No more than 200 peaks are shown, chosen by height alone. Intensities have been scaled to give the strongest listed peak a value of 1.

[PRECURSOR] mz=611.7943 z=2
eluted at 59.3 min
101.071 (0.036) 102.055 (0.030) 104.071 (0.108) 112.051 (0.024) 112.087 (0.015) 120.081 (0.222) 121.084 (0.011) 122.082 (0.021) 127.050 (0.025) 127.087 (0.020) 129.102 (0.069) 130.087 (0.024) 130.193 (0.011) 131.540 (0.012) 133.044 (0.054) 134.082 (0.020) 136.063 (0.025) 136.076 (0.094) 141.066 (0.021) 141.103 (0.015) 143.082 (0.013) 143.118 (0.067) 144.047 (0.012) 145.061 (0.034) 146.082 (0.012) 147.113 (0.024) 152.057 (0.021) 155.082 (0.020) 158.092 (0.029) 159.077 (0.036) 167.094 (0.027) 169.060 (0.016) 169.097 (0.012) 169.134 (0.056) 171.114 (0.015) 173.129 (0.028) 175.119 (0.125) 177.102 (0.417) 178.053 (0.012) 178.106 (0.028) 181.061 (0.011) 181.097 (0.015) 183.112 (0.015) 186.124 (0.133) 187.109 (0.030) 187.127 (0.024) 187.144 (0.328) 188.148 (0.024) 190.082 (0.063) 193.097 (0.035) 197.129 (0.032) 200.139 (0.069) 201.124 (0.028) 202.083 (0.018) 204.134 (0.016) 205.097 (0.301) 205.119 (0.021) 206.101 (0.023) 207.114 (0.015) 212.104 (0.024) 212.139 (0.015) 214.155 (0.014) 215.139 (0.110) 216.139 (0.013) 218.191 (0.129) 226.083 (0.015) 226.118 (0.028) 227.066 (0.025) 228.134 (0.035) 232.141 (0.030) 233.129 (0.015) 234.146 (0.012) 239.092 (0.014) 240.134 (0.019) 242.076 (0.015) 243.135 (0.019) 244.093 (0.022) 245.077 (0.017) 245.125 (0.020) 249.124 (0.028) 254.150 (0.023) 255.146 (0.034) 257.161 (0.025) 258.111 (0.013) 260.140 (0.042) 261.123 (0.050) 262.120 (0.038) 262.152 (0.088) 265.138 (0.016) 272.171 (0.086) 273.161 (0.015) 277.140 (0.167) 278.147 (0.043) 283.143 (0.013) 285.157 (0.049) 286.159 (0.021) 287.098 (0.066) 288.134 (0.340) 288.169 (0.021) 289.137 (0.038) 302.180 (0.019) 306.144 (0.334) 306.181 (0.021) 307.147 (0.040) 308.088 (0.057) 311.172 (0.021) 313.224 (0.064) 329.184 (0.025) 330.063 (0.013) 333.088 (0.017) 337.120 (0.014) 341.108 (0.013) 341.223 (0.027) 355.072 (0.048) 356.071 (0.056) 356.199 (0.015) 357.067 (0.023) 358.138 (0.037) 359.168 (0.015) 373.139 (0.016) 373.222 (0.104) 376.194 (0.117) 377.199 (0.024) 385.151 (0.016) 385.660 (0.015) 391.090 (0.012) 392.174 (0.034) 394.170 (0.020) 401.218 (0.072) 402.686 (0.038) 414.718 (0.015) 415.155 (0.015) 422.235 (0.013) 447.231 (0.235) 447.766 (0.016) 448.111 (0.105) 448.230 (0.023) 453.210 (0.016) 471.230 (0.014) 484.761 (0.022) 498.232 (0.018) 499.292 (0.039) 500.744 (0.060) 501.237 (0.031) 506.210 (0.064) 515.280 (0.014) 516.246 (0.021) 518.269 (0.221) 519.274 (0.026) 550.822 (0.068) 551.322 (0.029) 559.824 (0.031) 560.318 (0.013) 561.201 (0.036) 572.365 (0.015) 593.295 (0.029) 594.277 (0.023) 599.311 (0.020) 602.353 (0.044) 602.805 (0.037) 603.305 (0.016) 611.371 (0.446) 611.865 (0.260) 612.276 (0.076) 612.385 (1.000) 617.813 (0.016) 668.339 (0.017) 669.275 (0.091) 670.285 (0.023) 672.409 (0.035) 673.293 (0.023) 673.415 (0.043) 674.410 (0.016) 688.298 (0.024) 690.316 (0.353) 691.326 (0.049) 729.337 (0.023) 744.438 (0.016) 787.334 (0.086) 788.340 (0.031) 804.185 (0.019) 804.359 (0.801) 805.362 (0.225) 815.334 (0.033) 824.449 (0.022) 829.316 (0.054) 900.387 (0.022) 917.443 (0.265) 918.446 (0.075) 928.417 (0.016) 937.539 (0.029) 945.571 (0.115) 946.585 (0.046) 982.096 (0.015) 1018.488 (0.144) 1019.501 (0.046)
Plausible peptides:
  GFTLND(cam)AANSR, probability 0.90
Elemental formula: C50H79N17O19; Precursor mass error: +0.2 ppm; Cleavages seen: 9 of 10; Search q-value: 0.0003; Taxon: Homo sapiens; Observed mass: 1221.574 Da
Ions assigned: 112.09 is imm(R-17), 120.08 is imm(F), 121.08 is imm(F) M+1, 143.08 is int AA, 158.09 is y1-17, 175.12 is y1, 177.10 is a2, 178.11 is a2 M+1, 187.14 is int TL-28, 188.15 is int TL-28 M+1, 197.13 is int TL-18, 200.14 is int LN-28, 202.08 is int NS, 205.10 is b2, 206.10 is b2 M+1, 215.14 is int TL, 228.13 is int LN, 244.09 is int D(cam)A, 245.13 is y2-17, 249.12 is int FT, 262.15 is y2, 278.15 is a3, 287.10 is int ND(cam), 288.13 is b3-18, 289.14 is b3-18 M+1, 306.14 is b3, 307.15 is b3 M+1, 311.17 is int TLN-18, 329.18 is int TLN, 358.14 is int ND(cam)A, 359.17 is y3-17, 376.19 is y3, 377.20 is y3 M+1, 394.17 is y7-17^2, 401.22 is b4-18, 402.69 is y7^2, 447.23 is y4, 448.23 is y4 M+1, 500.74 is y9-18^2, 501.24 is y5-17, 516.25 is b5-17, 518.27 is y5, 519.27 is y5 M+1, 673.29 is y6-17, 688.30 is b6-17, 690.32 is y6, 691.33 is y6 M+1, 787.33 is y7-17, 788.34 is y7-17 M+1, 804.36 is y7, 805.36 is y7 M+1, 917.44 is y8, 918.45 is y8 M+1, 1018.49 is y9

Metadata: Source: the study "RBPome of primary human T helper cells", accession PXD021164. The sample was obtained from Homo sapiens. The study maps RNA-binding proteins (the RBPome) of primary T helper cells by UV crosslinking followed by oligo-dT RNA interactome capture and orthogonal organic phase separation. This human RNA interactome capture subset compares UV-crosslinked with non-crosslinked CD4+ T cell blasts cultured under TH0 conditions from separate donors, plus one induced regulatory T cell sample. Conditions of this sample: material: CD4+ T helper cells (TH0 culture); treatment: UV crosslinking; extract: oligo-dT RNA interactome capture eluate, RNase treated. The digesting enzyme was trypsin. Setup: Q Exactive HF, HCD.